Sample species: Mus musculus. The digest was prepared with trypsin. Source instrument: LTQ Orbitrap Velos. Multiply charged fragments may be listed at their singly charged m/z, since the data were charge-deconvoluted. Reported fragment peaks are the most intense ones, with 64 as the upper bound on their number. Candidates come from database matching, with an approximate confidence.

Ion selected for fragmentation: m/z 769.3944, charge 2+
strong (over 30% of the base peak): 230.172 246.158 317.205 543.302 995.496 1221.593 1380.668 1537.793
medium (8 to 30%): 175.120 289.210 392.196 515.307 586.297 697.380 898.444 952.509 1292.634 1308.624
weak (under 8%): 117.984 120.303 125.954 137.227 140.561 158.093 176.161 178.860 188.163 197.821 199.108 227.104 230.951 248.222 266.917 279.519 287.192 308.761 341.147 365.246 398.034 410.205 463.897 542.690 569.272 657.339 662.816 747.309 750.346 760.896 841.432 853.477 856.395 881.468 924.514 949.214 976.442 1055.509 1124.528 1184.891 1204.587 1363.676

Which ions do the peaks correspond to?
158.093,y1-NH3
175.120,y1
199.108,internal PE-CO
227.104,internal PE
230.172,intact tag
246.158,y2
289.210,a1
317.205,b1
341.147,internal PGAD
410.205,internal PGPSA
515.307,a3
543.302,b3
569.272,y6-NH3
586.297,y6
657.339,y7
697.380,b5
760.896,precursor-NH3^2
841.432,y9
881.468,b7
898.444,y10
952.509,b8
995.496,y11
1124.528,y12
1204.587,y13-NH3
1221.593,y13
1292.634,b12
1363.676,b13
1537.793,precursor

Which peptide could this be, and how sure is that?
[TMT6plex]-SPEPGPSAPGADAR
Chance of being right: 0.99
Alternative assignments: nothing close

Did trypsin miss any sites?
None.

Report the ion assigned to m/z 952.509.
That's b8 at m/z 952.509, in other words the first 8 residues (SPEPGPSA), charge 1+.

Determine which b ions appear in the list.
b1, b3, b5, b7, b8, b12 and b13.

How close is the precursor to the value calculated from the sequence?
The calculated m/z is 769.3940, so the error is +0.5 ppm.